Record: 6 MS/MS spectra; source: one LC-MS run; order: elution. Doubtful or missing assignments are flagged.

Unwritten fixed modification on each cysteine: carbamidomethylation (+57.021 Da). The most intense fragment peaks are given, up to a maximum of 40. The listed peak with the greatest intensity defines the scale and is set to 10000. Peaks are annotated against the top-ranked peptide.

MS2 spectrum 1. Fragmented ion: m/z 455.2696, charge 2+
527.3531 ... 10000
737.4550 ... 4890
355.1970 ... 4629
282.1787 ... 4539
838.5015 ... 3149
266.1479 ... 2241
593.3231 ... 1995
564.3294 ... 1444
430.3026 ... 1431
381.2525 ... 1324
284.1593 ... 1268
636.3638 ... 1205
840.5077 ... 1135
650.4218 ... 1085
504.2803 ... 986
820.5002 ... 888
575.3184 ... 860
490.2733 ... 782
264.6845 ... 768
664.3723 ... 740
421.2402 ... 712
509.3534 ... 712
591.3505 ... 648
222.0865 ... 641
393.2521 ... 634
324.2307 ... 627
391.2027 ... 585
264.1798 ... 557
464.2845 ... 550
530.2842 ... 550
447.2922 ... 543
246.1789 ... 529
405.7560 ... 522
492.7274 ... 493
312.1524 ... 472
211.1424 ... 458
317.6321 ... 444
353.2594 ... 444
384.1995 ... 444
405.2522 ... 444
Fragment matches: y2 +VK 246.18; y4 +LA 430.30; y5 +P 527.35; y5²⁺ 264.18; y8 +ES(-18.01)L 838.50; b6 593.32; b7 +A 664.37; y8-H2O 820.50; b6-H2O 575.32; PLA internal 282.18; ES(-18.01)L internal 312.15
First choice: AES(-18.01)LPLAVK
Reliability: tentative, 55%
Runners-up: AE(-18.01)SLPLAVK, doubtful, 30%

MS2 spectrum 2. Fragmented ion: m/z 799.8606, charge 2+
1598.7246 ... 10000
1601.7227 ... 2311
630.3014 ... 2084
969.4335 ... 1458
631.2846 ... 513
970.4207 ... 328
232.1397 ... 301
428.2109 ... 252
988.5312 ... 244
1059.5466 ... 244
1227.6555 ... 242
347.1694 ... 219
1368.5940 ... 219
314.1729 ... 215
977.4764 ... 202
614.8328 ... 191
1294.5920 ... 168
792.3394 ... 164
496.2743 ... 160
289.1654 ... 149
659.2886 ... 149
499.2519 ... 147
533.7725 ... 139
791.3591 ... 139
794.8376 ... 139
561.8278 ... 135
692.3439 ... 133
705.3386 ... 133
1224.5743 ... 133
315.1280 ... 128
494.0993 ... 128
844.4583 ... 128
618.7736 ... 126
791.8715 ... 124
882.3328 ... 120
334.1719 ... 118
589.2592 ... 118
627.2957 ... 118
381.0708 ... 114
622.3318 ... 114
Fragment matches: y2 +GR 232.14; y3 +D 347.17; y5 +PW 630.30; b3 +EAL 314.17; b9 969.43; prec-NH3²⁺ 791.36; prec 1598.72
First choice: EALRDET(-18.01)GDPWDGR
Reliability: doubtful, 15%
Runners-up: EALRD(-18.01)ETGDPWDGR, doubtful, 5%; EALRDETGD(-18.01)PWDGR, doubtful, 5%; EALRDE(-18.01)TGDPWDGR, doubtful, 5%

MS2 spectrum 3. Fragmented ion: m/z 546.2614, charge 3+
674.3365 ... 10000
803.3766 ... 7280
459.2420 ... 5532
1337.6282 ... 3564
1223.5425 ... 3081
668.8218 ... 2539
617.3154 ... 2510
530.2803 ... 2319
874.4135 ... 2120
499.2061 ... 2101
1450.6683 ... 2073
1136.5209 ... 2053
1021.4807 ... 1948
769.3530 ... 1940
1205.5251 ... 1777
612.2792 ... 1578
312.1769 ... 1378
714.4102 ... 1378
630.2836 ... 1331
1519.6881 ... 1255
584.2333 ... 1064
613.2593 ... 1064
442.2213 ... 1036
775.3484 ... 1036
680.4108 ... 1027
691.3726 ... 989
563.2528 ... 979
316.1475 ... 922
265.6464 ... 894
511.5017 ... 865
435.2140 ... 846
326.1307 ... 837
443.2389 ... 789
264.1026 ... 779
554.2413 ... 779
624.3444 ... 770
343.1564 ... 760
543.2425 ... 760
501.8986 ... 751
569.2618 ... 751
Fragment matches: y2 +HR 312.18; y3 +F 459.24; y4 +A 530.28; y4²⁺ 265.65; y5 +S 617.32; y6 +G 674.34; y7 +E 803.38; y8 +A 874.41; y9 +F 1021.48; y10 +D 1136.52; y11 +S 1223.54; y11²⁺ 612.28; y12²⁺ +L 668.82; y13 +N 1450.67; y14²⁺ +S 769.35; y3-NH3 442.22; y11-H2O 1205.53; y14-H2O 1519.69; LSD internal 316.15
First choice: VSNLSDFAEGSAFHR
Reliability: confident, 99%
Runners-up: none found
Share of listed intensity explained: 69%
Cleavages seen: 13 of 14
Peptide ends: one end was not made by the enzyme

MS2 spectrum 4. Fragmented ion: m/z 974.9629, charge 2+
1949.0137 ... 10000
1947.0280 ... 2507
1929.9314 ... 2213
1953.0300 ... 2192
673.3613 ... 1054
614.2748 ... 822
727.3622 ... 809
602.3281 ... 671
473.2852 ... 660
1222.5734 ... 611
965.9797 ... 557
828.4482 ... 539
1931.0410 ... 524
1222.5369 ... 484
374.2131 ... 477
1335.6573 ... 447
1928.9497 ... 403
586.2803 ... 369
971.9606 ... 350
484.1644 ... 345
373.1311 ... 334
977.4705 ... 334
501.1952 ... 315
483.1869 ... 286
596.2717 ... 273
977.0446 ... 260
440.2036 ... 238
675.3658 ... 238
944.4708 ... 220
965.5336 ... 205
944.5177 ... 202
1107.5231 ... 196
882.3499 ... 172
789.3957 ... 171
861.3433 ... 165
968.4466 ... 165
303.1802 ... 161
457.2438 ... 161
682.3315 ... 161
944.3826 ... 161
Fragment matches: y2 +QR 303.18; y3 +A 374.21; y4 +V 473.29; y5 +E 602.33; y6 +A 673.36; y9 +DGV 944.47; y10 +Y 1107.52; y11 +D 1222.57; y12 +I 1335.66; b3 +Q(+0.98)QD 373.13; b4 +Q 501.20; b5 +L 614.27; b6 +I 727.36; b4-H2O 483.19; b4-NH3 484.16; b5-H2O 596.27; a5 586.28; prec-H2O²⁺ 965.98
First choice: Q(+0.98)QDQLIDYDGVAEVAQR
Reliability: tentative, 60%
Runners-up: QQ(+0.98)DQLIDYDGVAEVAQR, doubtful, 25%; QQDQ(+0.98)LIDYDGVAEVAQR, doubtful, 10%

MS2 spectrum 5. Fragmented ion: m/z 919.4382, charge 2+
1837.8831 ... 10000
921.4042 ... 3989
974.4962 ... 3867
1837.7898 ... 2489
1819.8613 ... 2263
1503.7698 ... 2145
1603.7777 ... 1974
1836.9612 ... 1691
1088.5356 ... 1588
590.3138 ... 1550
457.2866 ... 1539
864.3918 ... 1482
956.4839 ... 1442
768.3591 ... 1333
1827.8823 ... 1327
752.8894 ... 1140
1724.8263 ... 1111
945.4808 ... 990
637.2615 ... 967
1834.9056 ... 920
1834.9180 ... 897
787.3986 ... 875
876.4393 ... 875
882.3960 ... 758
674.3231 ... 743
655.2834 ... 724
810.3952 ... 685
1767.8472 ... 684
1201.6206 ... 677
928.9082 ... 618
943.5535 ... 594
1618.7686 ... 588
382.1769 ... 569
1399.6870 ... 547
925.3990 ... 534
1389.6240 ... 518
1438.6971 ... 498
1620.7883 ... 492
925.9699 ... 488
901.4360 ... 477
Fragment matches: y5 590.31; y8 +PTW 974.50; y9 +N 1088.54; y10 +L 1201.62; y12 +S(-18.01)E 1399.69; y14 +FG 1603.78; b3 +AYF 382.18; b6 +GS(-18.01)E 637.26; b8 +LN 864.39; y8-H2O 956.48; y13-H2O 1438.70; prec 1837.88
First choice: AYFGS(-18.01)ELNPTWSEQVK
Reliability: doubtful, 25%
Runners-up: AYFGSE(-18.01)LNPTWSEQVK, doubtful, 15%

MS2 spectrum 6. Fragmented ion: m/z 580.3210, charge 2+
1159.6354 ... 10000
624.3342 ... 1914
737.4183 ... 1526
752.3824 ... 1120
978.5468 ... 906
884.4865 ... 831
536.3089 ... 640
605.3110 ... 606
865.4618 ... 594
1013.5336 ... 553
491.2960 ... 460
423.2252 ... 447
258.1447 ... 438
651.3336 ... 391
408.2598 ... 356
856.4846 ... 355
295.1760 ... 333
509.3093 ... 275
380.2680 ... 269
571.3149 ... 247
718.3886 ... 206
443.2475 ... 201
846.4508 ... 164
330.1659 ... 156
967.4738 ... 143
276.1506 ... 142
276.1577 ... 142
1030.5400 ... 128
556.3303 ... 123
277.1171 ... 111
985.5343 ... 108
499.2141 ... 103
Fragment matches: none
First choice: none found

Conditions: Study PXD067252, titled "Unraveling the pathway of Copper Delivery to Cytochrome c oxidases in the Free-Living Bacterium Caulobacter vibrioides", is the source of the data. The sample originates from Caulobacter vibrioides NA1000. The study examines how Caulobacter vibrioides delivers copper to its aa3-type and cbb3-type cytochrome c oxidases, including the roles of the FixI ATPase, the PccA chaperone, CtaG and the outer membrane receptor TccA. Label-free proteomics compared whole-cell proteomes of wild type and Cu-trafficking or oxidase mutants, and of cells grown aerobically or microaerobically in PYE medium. The sample was digested using trypsin. Recorded on timsTOF Pro.